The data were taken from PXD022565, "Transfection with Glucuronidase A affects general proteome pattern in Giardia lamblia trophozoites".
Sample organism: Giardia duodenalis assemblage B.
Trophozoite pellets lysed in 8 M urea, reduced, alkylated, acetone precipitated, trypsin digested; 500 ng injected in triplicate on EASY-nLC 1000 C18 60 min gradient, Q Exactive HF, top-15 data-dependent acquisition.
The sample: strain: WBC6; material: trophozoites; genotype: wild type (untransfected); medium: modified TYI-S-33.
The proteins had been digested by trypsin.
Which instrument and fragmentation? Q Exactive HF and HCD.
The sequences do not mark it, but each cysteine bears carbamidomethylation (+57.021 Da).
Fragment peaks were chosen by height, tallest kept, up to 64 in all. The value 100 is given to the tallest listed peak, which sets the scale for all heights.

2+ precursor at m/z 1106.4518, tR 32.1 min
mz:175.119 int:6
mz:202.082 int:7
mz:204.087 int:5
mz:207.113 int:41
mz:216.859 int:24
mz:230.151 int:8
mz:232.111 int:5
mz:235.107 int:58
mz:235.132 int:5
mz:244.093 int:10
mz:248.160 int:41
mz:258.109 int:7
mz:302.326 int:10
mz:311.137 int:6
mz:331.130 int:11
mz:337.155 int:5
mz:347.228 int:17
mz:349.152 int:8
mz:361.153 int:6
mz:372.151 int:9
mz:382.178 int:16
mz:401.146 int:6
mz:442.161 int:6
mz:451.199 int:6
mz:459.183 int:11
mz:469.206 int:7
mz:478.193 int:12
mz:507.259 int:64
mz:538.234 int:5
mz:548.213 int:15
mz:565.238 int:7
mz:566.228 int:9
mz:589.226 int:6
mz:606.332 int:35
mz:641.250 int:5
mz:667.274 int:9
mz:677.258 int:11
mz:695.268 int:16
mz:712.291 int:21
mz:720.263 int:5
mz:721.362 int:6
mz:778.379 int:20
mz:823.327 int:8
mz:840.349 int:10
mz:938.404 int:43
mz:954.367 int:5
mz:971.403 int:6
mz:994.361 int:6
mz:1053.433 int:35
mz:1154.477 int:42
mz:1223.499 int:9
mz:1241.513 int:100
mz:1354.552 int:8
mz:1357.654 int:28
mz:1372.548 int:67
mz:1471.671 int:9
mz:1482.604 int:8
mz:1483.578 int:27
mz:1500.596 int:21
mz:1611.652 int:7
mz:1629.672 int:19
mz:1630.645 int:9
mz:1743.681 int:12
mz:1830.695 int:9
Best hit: AYFSNEQMSTDCGDVCVTK
Match confidence: almost certain
Mods: only the fixed ones; Monoisotopic mass: 2210.8919 Da; Explained intensity: 82%; Bond coverage: 16 of 18; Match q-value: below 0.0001; Measured neutral mass: 2210.889 Da
What each peak is: 248.16 y2, 347.23 y3, 507.26 y4, 606.33 y5, 721.36 y6, 778.38 y7, 938.40 y8, 1053.43 y9, 1154.48 y10, 1241.51 y11, 1372.55 y12, 1500.60 y13, 1629.67 y14, 1743.68 y15, 235.11 b2, 382.18 b3, 469.21 b4, 712.29 b6, 840.35 b7, 971.40 b8, 230.15 y2-H2O, 1223.50 y11-H2O, 1354.55 y12-H2O, 1482.60 y13-H2O, 1483.58 y13-NH3, 1611.65 y14-H2O, 451.20 b4-H2O, 565.24 b5-H2O, 566.23 b5-NH3, 695.27 b6-NH3, 823.33 b7-NH3, 954.37 b8-NH3, 207.11 a2, 202.08 internal-SN, 244.09 internal-NE, 258.11 internal-EQ, 311.14 internal-YF, 349.15 internal-FSN, 361.15 internal-CVT, 372.15 internal-NEQ, 459.18 internal-SNEQ, 478.19 internal-FSNE